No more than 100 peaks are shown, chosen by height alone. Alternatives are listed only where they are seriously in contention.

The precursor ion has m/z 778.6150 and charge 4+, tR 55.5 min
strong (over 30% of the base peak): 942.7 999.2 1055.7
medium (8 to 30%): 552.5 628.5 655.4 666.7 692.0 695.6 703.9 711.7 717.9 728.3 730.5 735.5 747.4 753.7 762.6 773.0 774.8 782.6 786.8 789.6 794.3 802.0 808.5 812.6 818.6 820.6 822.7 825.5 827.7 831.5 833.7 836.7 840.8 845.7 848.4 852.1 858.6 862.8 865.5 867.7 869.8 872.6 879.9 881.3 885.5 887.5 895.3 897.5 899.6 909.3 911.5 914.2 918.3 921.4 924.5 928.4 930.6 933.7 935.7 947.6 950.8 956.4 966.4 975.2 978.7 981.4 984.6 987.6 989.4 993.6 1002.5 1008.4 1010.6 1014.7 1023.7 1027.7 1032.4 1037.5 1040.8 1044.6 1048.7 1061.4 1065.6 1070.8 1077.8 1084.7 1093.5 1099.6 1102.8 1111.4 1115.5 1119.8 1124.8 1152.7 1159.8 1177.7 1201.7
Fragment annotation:
942.7	y(16)²⁺
999.2	y(17)²⁺
1055.7	y(18)²⁺
914.2	y(15)²⁺
947.6	y(7)
1002.5	b(9)
1048.7	y(8)
1115.5	b(10)
1177.7	y(9)
1201.7	y(20)²⁺
Candidate peptides:
* TGYESGDYEILGEGFGMKETPQQKYQR: secure
Mods: none | Elemental formula: C136H203N35O47S | Precursor mass error: +0.6 ppm | From protein: Dynactin subunit 2 (DCTN2, A0A6J0SCQ9) | Position in protein: 79-105 | Organism: Pogona vitticeps | Order not fixed by the main ion series: T1-D7, Y8-E9, E13-K18, P21-R27

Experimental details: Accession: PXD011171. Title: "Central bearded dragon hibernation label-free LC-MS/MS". Species sampled: Pogona vitticeps. Digestion enzyme: trypsin. Acquisition was done on Orbitrap Fusion Lumos. Fragment masses are of low resolution, good to about 0.5 m/z.